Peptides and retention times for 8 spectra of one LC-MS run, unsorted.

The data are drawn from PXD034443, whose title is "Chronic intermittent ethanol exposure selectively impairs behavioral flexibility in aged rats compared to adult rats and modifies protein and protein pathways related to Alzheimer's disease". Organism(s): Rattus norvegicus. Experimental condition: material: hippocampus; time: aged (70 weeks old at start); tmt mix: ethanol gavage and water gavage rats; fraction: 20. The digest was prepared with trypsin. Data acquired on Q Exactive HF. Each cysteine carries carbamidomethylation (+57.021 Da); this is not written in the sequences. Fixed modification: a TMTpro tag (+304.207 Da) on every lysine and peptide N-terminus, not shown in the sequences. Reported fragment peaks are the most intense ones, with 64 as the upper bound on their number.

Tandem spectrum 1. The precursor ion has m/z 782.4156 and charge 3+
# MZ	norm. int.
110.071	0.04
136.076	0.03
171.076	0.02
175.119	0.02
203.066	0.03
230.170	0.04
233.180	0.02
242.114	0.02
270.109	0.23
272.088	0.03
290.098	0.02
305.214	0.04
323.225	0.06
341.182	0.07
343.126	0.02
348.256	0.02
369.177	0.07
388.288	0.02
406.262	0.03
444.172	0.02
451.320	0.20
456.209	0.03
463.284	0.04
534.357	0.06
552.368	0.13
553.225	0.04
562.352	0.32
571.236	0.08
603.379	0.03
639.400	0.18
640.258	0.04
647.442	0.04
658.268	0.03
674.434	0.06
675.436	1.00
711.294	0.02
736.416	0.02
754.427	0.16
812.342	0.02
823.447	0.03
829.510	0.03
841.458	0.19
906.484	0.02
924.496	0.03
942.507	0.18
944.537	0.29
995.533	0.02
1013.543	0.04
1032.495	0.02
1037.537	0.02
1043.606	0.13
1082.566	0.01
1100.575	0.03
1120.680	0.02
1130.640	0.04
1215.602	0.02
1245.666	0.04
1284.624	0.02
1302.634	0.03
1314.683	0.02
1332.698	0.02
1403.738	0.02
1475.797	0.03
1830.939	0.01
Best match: TGVLPGDVSDSATSDSTK
Confidence in the match: 99%
Marked peaks: internal SD = 203.066, internal PGD = 270.109, internal SDS-H2O = 272.088, internal SDS = 290.098, whole tag = 305.214, internal PGDV = 369.177, b1 = 406.262, y1 = 451.320, internal PGDVS = 456.209, b2 = 463.284, a3 = 534.357, y2 = 552.368, b3 = 562.352, internal PGDVSD = 571.236, y3 = 639.400, a4 = 647.442, b4 = 675.436, y4-H2O = 736.416, y4 = 754.427, y5-H2O = 823.447, b6 = 829.510, y5 = 841.458, y6-H2O = 924.496, y6 = 942.507, b7 = 944.537, y7-H2O = 995.533, y7 = 1013.543, b8 = 1043.606, y8-H2O = 1082.566, y8 = 1100.575, b9 = 1130.640, y9 = 1215.602, b10 = 1245.666, y10-H2O = 1284.624, y10 = 1302.634, b11-H2O = 1314.683, b11 = 1332.698, b12 = 1403.738
Retention time: 58.0 min

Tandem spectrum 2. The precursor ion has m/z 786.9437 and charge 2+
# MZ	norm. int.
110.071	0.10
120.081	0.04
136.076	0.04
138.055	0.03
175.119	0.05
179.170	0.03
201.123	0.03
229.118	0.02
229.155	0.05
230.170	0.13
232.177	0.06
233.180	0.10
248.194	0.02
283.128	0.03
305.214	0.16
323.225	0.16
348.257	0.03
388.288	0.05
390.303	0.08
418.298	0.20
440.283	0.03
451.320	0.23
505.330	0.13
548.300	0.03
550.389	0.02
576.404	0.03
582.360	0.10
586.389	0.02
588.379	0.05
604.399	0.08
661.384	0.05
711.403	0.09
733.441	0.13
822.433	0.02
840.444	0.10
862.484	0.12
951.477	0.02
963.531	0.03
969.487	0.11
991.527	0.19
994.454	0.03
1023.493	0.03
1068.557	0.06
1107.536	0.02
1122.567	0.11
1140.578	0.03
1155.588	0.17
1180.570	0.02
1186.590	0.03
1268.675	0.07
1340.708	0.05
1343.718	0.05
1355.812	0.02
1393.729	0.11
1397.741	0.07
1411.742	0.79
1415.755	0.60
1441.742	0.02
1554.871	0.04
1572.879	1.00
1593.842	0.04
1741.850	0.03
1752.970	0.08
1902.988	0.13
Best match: LSVEEEMK
Confidence in the match: 99%
Marked peaks: whole tag = 305.214, a1 = 390.303, b1 = 418.298, y1 = 451.320, b2 = 505.330, a3 = 576.404, y2 = 582.360, b3-H2O = 586.389, b3 = 604.399, y3 = 711.403, b4 = 733.441, y4-H2O = 822.433, y4 = 840.444, b5 = 862.484, y5-H2O = 951.477, a6 = 963.531, y5 = 969.487, b6 = 991.527, y6 = 1068.557, b7 = 1122.567, y7 = 1155.588, prec = 1572.879
Retention time: 58.2 min

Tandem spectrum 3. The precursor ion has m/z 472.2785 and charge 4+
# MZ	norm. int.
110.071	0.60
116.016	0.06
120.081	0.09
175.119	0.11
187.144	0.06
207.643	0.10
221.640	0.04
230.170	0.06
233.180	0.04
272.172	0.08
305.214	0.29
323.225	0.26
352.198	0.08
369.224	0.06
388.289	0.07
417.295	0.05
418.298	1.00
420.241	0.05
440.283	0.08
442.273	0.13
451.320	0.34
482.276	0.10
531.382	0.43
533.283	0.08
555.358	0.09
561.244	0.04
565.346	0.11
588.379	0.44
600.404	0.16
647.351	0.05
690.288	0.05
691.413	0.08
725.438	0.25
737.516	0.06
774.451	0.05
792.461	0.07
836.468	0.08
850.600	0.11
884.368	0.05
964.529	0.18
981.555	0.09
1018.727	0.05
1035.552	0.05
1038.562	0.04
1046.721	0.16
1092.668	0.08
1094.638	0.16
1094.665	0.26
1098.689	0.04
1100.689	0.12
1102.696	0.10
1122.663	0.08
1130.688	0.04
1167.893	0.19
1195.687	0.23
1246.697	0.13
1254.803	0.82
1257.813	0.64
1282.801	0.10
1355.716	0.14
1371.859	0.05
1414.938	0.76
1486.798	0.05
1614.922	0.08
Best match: LLCTIQQHHK
Confidence in the match: 99%
Marked peaks: imm. H = 110.071, whole tag = 305.214, b1 = 418.298, y1 = 451.320, b2 = 531.382, y2 = 588.379, b3 = 691.413, y3 = 725.438, b4-H2O = 774.451, b4 = 792.461, y4-NH3 = 836.468, y5-NH3 = 964.529, y5 = 981.555, y6 = 1094.638, y7 = 1195.687, y8 = 1355.716
Retention time: 42.4 min

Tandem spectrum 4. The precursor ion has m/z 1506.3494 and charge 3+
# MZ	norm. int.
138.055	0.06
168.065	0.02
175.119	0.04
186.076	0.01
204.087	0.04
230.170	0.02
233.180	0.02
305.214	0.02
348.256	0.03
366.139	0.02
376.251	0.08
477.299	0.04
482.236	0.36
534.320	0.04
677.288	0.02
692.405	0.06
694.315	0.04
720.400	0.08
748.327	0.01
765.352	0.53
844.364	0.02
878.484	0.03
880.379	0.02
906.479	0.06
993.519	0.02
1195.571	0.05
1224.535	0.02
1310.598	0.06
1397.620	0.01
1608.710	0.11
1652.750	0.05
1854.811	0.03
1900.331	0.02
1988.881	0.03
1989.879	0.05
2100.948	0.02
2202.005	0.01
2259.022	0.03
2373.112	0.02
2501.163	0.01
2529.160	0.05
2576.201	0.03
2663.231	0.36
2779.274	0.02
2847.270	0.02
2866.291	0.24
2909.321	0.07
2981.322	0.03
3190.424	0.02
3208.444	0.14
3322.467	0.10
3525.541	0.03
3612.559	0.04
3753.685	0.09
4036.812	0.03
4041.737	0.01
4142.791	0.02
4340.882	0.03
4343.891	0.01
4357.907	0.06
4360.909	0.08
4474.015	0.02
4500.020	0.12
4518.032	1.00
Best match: ATGWWSSDDNLDSDSGFLGGRPPGEPGGPFCLDAPDGSYR
Confidence in the match: 99%
Marked peaks: y1 = 175.119, whole tag = 305.214, a1 = 348.256, b1 = 376.251, b2 = 477.299, y4 = 482.236, b3 = 534.320, y6-NH3 = 677.288, a4 = 692.405, y6 = 694.315, b4 = 720.400, y7-NH3 = 748.327, y7 = 765.352, a5 = 878.484, y8 = 880.379, b5 = 906.479, b6 = 993.519, b8 = 1195.571, b9 = 1310.598, y12 = 1397.620, y15 = 1608.710, b12 = 1652.750, b14 = 1854.811, y19 = 1988.881, y19 isotope = 1989.879, y21 = 2202.005, b18 = 2259.022, y24-H2O = 2501.163, b21 = 2529.160, y25 = 2576.201, y26 = 2663.231, y28-H2O = 2847.270, b25 = 2909.321, y31-NH3 = 3190.424, y32 = 3322.467
Retention time: 92.2 min

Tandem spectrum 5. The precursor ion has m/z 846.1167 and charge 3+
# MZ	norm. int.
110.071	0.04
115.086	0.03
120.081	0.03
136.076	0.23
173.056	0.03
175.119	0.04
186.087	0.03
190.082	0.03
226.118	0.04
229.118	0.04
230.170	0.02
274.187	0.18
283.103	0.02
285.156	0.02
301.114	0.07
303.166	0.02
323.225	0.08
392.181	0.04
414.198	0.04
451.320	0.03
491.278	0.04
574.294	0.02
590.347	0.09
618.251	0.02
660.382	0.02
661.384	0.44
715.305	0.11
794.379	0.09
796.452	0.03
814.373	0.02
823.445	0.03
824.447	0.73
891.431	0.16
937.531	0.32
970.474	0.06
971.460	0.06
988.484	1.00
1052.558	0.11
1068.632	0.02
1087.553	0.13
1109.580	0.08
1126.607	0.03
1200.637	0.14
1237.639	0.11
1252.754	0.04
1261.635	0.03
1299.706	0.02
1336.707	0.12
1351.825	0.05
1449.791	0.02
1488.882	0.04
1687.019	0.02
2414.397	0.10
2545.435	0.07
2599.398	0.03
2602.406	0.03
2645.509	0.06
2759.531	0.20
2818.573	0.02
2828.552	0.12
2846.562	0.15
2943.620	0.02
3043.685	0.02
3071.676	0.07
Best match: GEVAYIDGQVLVPPGYGQDVR
Confidence in the match: 99%
Marked peaks: imm. Y = 136.076, internal DG = 173.056, y1 = 175.119, internal GQ = 186.087, internal EV = 229.118, y2 = 274.187, internal GQV = 285.156, internal DGQ = 301.114, internal YID = 392.181, internal IDGQ = 414.198, b2 = 491.278, y5 = 574.294, b3 = 590.347, internal PGYGQD = 618.251, b4 = 661.384, y7 = 794.379, a5 = 796.452, b5 = 824.447, y8 = 891.431, b6 = 937.531, y9-H2O = 970.474, y9-NH3 = 971.460, y9 = 988.484, b7 = 1052.558, y10 = 1087.553, b8 = 1109.580, y11 = 1200.637, b9 = 1237.639, y12 = 1299.706, b10 = 1336.707, b11 = 1449.791
Retention time: 82.2 min

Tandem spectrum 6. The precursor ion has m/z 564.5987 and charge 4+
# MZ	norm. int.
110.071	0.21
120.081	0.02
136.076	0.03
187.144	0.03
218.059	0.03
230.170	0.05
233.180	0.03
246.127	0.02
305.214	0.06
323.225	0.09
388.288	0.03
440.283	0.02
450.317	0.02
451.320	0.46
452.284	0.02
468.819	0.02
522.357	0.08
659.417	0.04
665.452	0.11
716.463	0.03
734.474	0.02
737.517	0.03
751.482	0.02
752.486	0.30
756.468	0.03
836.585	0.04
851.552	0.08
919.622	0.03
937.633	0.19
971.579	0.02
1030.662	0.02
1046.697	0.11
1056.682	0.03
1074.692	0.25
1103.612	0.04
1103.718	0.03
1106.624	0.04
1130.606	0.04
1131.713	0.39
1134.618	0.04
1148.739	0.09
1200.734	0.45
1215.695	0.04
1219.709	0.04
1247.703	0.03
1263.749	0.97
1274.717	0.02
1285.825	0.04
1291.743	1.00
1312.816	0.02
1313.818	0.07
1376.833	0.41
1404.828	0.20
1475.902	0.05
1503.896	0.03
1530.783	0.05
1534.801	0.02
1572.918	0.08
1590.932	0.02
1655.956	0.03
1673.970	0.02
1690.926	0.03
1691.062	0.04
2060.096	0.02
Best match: KVTHGCIVSTIK
Confidence in the match: 99%
Marked peaks: imm. H = 110.071, internal GC = 218.059, whole tag = 305.214, y1 = 451.320, y3 = 665.452, y4-H2O = 734.474, b1 = 737.517, y4 = 752.486, b2 = 836.585, y5 = 851.552, b3-H2O = 919.622, b3 = 937.633, a4 = 1046.697, b4-H2O = 1056.682, b4 = 1074.692, a5 = 1103.718, b5 = 1131.713, a6 = 1263.749, b6-NH3 = 1274.717, b6 = 1291.743, a7 = 1376.833, b7 = 1404.828, a8 = 1475.902, b8 = 1503.896, b9-H2O = 1572.918, b9 = 1590.932, b10-H2O = 1673.970
Retention time: 42.0 min

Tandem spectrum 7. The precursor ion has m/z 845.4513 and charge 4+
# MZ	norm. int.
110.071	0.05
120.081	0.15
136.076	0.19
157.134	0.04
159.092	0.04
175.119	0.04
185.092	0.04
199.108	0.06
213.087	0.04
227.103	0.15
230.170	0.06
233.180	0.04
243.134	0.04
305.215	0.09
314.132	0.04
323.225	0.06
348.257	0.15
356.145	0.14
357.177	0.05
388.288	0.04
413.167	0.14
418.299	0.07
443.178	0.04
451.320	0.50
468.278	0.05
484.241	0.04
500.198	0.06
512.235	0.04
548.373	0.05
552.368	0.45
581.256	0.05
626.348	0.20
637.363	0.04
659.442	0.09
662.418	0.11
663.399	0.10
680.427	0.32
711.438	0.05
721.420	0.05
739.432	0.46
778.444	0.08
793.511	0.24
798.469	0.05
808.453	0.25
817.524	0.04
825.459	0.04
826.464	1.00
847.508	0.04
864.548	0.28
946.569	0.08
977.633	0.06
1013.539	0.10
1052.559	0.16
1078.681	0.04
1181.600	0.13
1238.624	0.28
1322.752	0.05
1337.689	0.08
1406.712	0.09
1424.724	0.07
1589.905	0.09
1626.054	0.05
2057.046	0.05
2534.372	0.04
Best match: YGTISPEEGVSYLENLDETIALQTK
Confidence in the match: 99%
Marked peaks: imm. Y = 136.076, internal SP = 185.092, internal PE-CO = 199.108, internal PE = 227.103, internal LE = 243.134, whole tag = 305.215, internal SPE = 314.132, internal PEE = 356.145, internal LEN = 357.177, internal PEEG = 413.167, internal SPEE = 443.178, y1 = 451.320, b1 = 468.278, internal PEEGV = 512.235, y2 = 552.368, b3 = 626.348, y3-H2O = 662.418, y3-NH3 = 663.399, y3 = 680.427, a4 = 711.438, b4-H2O = 721.420, b4 = 739.432, y4 = 793.511, a5 = 798.469, b5-H2O = 808.453, b5 = 826.464, y5 = 864.548, y6 = 977.633, b7 = 1052.559, y7 = 1078.681, b8 = 1181.600, b9 = 1238.624, y9 = 1322.752, b10 = 1337.689, b11-H2O = 1406.712, b11 = 1424.724, b16 = 2057.046
Retention time: 102.4 min

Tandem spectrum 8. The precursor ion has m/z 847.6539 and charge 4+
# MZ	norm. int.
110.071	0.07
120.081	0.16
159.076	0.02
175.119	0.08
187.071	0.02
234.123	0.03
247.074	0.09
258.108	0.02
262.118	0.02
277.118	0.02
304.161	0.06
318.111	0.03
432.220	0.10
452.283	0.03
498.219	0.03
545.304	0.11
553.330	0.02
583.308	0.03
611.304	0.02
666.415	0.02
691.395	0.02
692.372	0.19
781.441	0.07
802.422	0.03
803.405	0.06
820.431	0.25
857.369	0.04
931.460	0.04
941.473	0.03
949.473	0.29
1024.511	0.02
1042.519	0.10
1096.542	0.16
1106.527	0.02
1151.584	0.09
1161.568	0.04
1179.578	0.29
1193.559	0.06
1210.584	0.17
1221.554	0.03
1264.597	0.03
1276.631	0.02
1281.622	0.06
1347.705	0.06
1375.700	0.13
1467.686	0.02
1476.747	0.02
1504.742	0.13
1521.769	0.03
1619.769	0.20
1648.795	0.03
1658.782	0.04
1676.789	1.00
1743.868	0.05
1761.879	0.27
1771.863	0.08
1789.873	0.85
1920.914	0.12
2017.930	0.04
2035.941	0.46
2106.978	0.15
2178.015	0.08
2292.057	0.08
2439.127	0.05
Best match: FTLDCTHPVEDGIMDAANFEQFLQER
Confidence in the match: 99%
Marked peaks: imm. H = 110.071, imm. F = 120.081, internal DA-CO = 159.076, y1 = 175.119, internal DA = 187.071, internal NF-CO = 234.123, internal MD = 247.074, internal EQ = 258.108, internal NF = 262.118, internal FE = 277.118, y2 = 304.161, internal MDA = 318.111, y3 = 432.220, b1 = 452.283, internal PVEDG = 498.219, y4 = 545.304, b2 = 553.330, internal PVEDGI = 611.304, b3 = 666.415, y5 = 692.372, b4 = 781.441, y6-H2O = 802.422, y6-NH3 = 803.405, y6 = 820.431, y7-H2O = 931.460, b5 = 941.473, y7 = 949.473, b6-H2O = 1024.511, b6 = 1042.519, y8 = 1096.542, a7 = 1151.584, b7-H2O = 1161.568, b7 = 1179.578, y9-NH3 = 1193.559, y9 = 1210.584, y10-NH3 = 1264.597, b8 = 1276.631, y10 = 1281.622, a9 = 1347.705, b9 = 1375.700, y12 = 1467.686, a10 = 1476.747, b10 = 1504.742, b11 = 1619.769, a12 = 1648.795, b12-H2O = 1658.782, b12 = 1676.789, a13 = 1761.879, b13-H2O = 1771.863, b13 = 1789.873, b14 = 1920.914, b15-H2O = 2017.930, b15 = 2035.941, b16 = 2106.978, b17 = 2178.015, b18 = 2292.057, b19 = 2439.127
Retention time: 97.5 min